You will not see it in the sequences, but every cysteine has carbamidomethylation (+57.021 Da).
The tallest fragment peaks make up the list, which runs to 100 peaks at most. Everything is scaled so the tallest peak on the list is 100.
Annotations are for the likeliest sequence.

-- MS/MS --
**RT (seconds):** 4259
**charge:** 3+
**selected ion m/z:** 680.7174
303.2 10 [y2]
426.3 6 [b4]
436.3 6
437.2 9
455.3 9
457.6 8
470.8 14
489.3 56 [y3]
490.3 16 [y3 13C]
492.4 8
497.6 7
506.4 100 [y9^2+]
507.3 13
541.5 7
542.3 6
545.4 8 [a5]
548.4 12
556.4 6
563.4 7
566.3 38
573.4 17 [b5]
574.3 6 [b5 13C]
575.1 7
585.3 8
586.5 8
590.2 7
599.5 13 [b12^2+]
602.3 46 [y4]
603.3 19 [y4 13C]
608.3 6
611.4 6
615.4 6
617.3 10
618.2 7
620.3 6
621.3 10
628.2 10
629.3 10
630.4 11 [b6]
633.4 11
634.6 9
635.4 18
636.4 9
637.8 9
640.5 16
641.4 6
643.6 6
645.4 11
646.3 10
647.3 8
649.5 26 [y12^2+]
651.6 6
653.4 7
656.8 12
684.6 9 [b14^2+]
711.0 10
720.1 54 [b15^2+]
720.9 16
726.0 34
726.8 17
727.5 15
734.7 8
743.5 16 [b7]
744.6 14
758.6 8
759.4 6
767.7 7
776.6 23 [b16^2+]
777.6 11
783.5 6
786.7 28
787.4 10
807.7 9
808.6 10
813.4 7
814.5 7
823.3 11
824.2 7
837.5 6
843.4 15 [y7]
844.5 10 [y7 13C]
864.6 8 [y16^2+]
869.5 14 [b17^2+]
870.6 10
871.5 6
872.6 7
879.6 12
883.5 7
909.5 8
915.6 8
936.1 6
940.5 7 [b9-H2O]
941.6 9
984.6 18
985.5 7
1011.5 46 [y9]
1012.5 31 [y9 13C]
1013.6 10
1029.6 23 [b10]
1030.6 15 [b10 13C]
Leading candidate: IAQLFGLQSAPAGLALWQR
Confidence: 99%
Modifications: none | Elemental formula: C95H150N26O24 | From protein: Eukaryotic translation initiation factor 3 subunit a (TCDM_08229, V5D8P7) | Protein positions: 365-383 | Order not shown by the fragments: I1-Q3, Q8-A10, P11-A12, G13-L14, Q18-R19

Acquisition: Sample: Trypanosoma cruzi Dm28c. The sample: strain: Dm28c; treatment: pull-down bait TcSub2. Proteins were proteolysed with trypsin. Spectra from LTQ Orbitrap XL ETD. Expect fragment mass errors of up to 0.5 m/z.